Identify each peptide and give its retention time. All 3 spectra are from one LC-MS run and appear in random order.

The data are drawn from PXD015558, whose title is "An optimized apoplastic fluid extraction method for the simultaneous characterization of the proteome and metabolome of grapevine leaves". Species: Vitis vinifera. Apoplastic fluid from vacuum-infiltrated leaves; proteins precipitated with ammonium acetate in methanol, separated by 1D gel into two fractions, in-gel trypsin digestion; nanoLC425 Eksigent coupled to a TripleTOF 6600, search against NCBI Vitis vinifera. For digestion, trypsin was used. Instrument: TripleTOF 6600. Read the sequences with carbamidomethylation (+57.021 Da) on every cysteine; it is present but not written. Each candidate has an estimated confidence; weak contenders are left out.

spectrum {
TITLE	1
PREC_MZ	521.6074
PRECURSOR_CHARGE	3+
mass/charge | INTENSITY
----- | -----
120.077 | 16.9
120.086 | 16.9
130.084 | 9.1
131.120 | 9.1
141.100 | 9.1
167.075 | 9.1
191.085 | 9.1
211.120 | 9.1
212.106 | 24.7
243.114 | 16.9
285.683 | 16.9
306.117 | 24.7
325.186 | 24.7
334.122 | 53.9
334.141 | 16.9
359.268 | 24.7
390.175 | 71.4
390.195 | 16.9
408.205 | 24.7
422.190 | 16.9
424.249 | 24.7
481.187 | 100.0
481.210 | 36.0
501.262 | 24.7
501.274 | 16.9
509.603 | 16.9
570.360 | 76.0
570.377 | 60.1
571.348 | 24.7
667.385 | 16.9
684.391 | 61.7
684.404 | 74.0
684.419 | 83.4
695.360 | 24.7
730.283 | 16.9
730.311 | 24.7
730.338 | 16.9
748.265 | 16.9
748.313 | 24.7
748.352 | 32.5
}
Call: [+26.0157]-FCFPSTLNPNLVK [fairly confident]
Assigned peaks: y3 = 359.27, y5 = 570.36, y5^2+ = 285.68, y6 = 684.40, y12^2+ = 695.36, b2 = 334.12, b3 = 481.19, y1-NH3 = 130.08, y6-NH3 = 667.39, b6-H2O = 748.31, internal LNP = 325.19, internal PNLV = 424.25
RT: 62.6 min

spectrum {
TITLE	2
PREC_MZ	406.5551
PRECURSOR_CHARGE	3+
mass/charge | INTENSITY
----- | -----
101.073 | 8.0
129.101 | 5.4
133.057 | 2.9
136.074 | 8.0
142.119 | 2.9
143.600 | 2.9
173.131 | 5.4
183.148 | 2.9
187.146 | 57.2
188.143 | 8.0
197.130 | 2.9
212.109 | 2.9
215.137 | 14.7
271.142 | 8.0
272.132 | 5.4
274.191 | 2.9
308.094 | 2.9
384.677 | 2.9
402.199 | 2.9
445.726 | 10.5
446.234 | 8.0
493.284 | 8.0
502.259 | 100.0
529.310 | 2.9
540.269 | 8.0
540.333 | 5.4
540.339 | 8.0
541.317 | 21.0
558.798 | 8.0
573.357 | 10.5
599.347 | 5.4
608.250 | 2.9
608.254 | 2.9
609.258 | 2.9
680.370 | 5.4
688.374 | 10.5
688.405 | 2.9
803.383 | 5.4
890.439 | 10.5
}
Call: TLLSDDGNKVR [confident]
Assigned peaks: y2 = 274.19, y5 = 573.36, y6 = 688.37, y7 = 803.38, y7^2+ = 402.20, y8 = 890.44, y8^2+ = 445.73, y9^2+ = 502.26, y10^2+ = 558.80, b2 = 215.14, b2-H2O = 197.13, a2 = 187.15, y8^2+ iso1 = 446.23
RT: 20.4 min

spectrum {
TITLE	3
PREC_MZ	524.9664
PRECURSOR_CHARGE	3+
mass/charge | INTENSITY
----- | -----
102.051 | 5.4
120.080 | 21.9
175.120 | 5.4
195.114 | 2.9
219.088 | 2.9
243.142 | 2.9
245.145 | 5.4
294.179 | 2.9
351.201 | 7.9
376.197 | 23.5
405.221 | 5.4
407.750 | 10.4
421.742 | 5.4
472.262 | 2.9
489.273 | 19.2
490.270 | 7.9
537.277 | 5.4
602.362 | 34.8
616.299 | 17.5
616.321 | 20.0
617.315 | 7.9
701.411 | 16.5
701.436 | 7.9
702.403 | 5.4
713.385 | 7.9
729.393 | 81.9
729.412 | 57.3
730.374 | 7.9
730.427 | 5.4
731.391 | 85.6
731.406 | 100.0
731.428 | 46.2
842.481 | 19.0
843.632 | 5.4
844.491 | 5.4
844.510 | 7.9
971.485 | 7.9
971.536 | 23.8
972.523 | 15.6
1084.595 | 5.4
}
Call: FTRPNLIELINSR [confident]
Assigned peaks: y1 = 175.12, y3 = 376.20, y4 = 489.27, y4^2+ = 245.15, y5 = 602.36, y6 = 731.41, y7 = 844.49, b3 = 405.22, b5 = 616.32, b6 = 729.41, b7 = 842.48, b7^2+ = 421.74, b8 = 971.54, b9 = 1084.60, y4-NH3 = 472.26, a6 = 701.41, immonium F = 120.08, y4 iso1 = 490.27, b5 iso1 = 617.32, a6 iso1 = 702.40, b6 iso1 = 730.43, b8 iso1 = 972.52
RT: 46.9 min